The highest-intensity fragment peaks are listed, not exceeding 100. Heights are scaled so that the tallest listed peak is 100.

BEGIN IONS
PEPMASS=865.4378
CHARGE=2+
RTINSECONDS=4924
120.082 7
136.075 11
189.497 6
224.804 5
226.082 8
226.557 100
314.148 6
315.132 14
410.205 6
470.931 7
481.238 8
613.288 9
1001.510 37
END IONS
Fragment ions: 1001.510 is y9; 315.132 is b3; 226.082 is b2-18; 481.238 is b5-18; 410.205 is b4-18
Suggested sequence: ENALAMVPTLDGELEK
Confidence: low
Next best: none

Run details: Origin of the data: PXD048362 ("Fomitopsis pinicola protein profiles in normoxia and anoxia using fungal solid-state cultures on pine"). Origin (species): Fomitopsis pinicola. Peptides were produced with trypsin as the protease. MS/MS acquired on Orbitrap Exploris 480.